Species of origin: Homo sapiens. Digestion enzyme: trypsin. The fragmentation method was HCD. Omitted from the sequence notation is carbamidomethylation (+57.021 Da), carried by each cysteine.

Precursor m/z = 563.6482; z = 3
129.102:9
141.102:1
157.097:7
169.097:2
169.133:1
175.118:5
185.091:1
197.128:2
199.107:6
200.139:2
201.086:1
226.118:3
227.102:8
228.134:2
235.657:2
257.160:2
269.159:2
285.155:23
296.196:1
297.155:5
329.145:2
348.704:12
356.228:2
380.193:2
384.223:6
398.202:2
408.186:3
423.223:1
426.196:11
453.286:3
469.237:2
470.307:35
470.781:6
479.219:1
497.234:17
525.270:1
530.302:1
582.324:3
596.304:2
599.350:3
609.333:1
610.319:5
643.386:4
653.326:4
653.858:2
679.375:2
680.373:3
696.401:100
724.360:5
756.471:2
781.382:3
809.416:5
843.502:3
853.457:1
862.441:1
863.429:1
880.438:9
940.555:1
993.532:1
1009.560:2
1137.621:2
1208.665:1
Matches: {"GVQVPAGAEAIPEPVVR": 0.99}
Modified residues: none | Molecular formula: C75H125N21O23 | Monoisotopic mass: 1687.9257 Da | Explained intensity: 82% | From protein: E3 ubiquitin-protein ligase Jade-2 (JADE2, Q9NQC1) | Residues: 88-104 | Taxon: Homo sapiens | Neutral mass: 1687.923 Da | Stretches of unproven order: G1-V2, A10-I11, P14-V16
Ion assignments: y_1 (175.118); y_4 (470.307); y_4++ (235.657); y_5 (599.350); y_6 (696.401); y_6++ (348.704); y_9 (1009.560); y_11 (1137.621); y_12 (1208.665); b_2 (157.097); b_3 (285.155); b_4 (384.223); b_7 (609.333); b_8 (680.373); b_9 (809.416); b_11 (993.532); y_3-NH3 (356.228); y_4-NH3 (453.286); y_5-NH3 (582.324); y_6-NH3 (679.375); b_10-H2O (862.441); b_10-NH3 (863.429); a_2 (129.102); a_3 (257.160); internal PA-CO (141.102); internal PA (169.097); internal VP-CO (169.133); internal VP (197.128); internal PE-CO (199.107); internal VQ-CO (200.139); internal AE (201.086); internal PAG (226.118); internal PE (227.102); internal VQ (228.134); internal PVV (296.196); internal PAGA (297.155); internal AGAE (329.145); internal PEPV (423.223); internal PAGAE (426.196); internal PAGAEA (497.234)